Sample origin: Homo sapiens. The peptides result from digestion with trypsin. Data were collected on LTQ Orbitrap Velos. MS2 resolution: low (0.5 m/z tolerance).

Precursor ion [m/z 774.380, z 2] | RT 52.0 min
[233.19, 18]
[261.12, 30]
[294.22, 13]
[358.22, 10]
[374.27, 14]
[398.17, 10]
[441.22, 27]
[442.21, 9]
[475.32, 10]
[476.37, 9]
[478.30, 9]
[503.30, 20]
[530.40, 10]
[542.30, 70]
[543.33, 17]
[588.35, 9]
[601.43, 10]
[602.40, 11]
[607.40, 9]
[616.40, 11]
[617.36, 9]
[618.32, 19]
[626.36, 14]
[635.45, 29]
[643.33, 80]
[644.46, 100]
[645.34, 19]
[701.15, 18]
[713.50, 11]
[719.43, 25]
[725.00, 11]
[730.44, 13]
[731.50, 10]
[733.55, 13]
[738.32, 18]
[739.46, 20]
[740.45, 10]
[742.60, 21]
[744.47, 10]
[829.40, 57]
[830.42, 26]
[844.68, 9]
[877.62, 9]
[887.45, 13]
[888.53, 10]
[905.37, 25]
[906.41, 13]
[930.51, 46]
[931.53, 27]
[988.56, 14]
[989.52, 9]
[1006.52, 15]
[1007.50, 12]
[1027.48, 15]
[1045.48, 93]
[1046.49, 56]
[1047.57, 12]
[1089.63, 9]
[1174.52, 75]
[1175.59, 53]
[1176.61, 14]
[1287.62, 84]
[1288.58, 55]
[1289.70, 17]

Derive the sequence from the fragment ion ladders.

The precursor appears at m/z 774.380 with charge 2+; its neutral mass is 1546.745 Da.

Here is the y series, read from the C-terminus and starting from water plus a proton (19.018):
y2 294.22: +275.20 = a gap, perhaps C(+57.02) + D, or F + K/Q, or K/Q + M(+15.99)
y3 441.22: +147.00 = F
y4 542.30: +101.08 = T
y5 643.33: +101.03 = T
y6 829.40: +186.07 = W
y7 930.51: +101.11 = T
y8 1045.48: +114.97 = D
y9 1174.52: +129.04 = E
y10 1287.62: +113.10 = L/I
From the last y ion to the intact peptide (MH+): 260.13 = a gap, perhaps E + M, or F + L/I, or L/I + M(+15.99), or P + Y

b series (read from the N-terminus; start 1.007, a proton):
b2 261.12: +260.11 = a gap, perhaps E + M, or F + L/I, or L/I + M(+15.99), or P + Y
b3 374.27: +113.15 = L/I
b4 503.30: +129.03 = E
b5 618.32: +115.02 = D
b6 719.43: +101.11 = T
b7 905.37: +185.94 = W
b8 1006.52: +101.15 = T

So far the sequence reads [260.11 Da]LEDTWTTF[275.20 Da], with masses in place of the unread parts. Leu and Ile weigh the same, so both are written L.

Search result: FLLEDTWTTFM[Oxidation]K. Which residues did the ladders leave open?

- FL: calculated 260.152, observed 260.11
- M[Oxidation]K: calculated 275.130, observed 275.20
Total: 1546.738 Da calculated, 1546.745 Da from the precursor.

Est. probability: 99%
Annotated peaks: y2 at 294.22, y3 at 441.22, y4 at 542.30, y5 at 643.33, y6 at 829.40, y7 at 930.51, y8 at 1045.48, y9 at 1174.52, y10 at 1287.62, y10++ at 644.46, b2 at 261.12, b3 at 374.27, b4 at 503.30, b5 at 618.32, b6 at 719.43, b7 at 905.37, b8 at 1006.52, y8-H2O at 1027.48, b7-H2O at 887.45, b8-H2O at 988.56, b9-H2O at 1089.63, a2 at 233.19, a4 at 475.32, y3 13C at 442.21, y4 13C at 543.33, y6 13C at 830.42, b7 13C at 906.41, y7 13C at 931.53, b8-H2O 13C at 989.52, b8 13C at 1007.50, y8 13C at 1046.49, y9 13C at 1175.59, y10 13C at 1288.58